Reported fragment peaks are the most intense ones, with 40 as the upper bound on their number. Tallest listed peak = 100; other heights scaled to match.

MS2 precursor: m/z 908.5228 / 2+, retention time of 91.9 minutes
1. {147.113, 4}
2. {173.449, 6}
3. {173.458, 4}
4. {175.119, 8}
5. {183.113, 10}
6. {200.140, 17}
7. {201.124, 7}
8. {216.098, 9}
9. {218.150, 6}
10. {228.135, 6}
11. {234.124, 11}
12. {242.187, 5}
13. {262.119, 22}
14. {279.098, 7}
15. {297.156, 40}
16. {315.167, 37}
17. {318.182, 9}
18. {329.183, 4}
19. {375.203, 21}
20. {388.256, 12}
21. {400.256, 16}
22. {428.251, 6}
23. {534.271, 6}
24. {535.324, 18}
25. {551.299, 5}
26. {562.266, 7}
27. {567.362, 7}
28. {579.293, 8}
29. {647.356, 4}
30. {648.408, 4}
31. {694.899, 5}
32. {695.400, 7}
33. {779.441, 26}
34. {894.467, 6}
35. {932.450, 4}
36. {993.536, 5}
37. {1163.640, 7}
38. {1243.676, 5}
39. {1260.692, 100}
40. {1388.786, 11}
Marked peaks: 175.119: y1; 779.441: y7; 894.467: y8; 993.536: y9; 1163.640: y11; 1260.692: y12; 1388.786: y13; 694.899: y13 2+; 201.124: b2; 315.167: b3; 428.251: b4; 1243.676: y12-NH3; 183.113: b2-H2O; 297.156: b3-H2O; 400.256: a4; 200.140: internal-NI-CO; 216.098: internal-TN; 228.135: internal-NI; 242.187: internal-IK; 329.183: internal-TNI; 695.400: y13 2+ isotope
Potential peptides:
  VTNIKPGLVDTGFSLVR (very strong, 99%)
Modified residues: none
Formula: C82H138N22O24
Error: +3.1 ppm
Bond coverage: 9 of 16
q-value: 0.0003
Protein match: Oxidoreductase, short chain dehydrogenase/reductase family protein (sdh2, D5RB91)
Position in protein: 185-201
Neutral mass: 1815.031 Da
Stretches of unproven order: V1-T2, G7-L8, T11-V16

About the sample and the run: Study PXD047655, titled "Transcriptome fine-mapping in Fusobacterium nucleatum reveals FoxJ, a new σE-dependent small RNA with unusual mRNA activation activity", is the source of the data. Derived from Fusobacterium nucleatum subsp. nucleatum ATCC 23726. Conditions of this sample: strain: ATCC 23726; material: cells; genome: NZ_CP028109.1. Proteolysis was carried out with trypsin. Instrument: Orbitrap Fusion, HCD.